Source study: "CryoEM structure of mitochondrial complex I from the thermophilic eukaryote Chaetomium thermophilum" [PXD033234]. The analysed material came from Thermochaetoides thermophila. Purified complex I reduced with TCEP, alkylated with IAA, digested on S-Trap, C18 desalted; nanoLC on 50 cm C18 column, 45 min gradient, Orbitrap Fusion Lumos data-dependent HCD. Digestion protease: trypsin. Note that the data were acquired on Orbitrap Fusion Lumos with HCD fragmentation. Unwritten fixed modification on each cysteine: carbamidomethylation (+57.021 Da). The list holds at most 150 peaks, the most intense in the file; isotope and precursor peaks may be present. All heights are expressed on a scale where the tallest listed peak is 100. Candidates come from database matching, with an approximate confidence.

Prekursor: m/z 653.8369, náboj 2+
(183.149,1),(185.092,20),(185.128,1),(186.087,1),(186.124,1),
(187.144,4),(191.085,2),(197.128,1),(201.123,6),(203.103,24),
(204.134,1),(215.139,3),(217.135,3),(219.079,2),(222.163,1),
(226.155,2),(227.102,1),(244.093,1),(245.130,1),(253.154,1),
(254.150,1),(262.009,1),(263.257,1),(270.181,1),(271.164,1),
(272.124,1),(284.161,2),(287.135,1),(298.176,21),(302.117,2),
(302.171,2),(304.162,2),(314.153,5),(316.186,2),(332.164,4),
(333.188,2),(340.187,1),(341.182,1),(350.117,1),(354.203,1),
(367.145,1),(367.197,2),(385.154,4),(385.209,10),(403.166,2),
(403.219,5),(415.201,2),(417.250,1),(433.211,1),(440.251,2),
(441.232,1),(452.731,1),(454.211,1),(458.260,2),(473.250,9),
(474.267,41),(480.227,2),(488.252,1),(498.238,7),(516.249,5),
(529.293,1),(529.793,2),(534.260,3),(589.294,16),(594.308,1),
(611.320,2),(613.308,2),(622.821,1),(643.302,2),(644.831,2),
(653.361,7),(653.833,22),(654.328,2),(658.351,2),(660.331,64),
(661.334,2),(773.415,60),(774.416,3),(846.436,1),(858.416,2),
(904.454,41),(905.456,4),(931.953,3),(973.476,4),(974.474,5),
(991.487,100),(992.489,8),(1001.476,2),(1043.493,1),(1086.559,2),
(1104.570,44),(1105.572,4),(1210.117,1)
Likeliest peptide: TTLSMIADGLER
Estimated confidence: 99%
Modifications: none
Intensity explained: 86%
Cleavages seen: 9 of 11
From protein: Nucleoporin NIC96 (NIC96, G0S024)
Residues: 259-270
Taxon: Chaetomium thermophilum
Explained peaks:
304.162	y2
417.250	y3
474.267	y4
589.294	y5
660.331	y6
773.415	y7
904.454	y8
452.731	y8++
991.487	y9
1104.570	y10
203.103	b2
316.186	b3
403.219	b4
534.260	b5
287.135	y2-NH3
643.302	y6-NH3
973.476	y9-H2O
1086.559	y10-H2O
594.308	y11-H2O++
185.092	b2-H2O
298.176	b3-H2O
385.209	b4-H2O
516.249	b5-H2O
644.831	precursor-H2O++
653.833	precursor++
185.128	int(IA)
187.144	int(TL-CO)
191.085	int(SM-CO)
197.128	int(TL-H2O)
201.123	int(LS)
215.139	int(TL)
217.135	int(MI-CO)
219.079	int(SM)
244.093	int(ADG)
245.130	int(MI)
284.161	int(TLS-H2O)
302.171	int(TLS)
314.153	int(LSM-H2O)
332.164	int(LSM)
433.211	int(TLSM)
661.334	y6 isotope
774.416	y7 isotope
905.456	y8 isotope
974.474	y9-H2O isotope
992.489	y9 isotope
1105.572	y10 isotope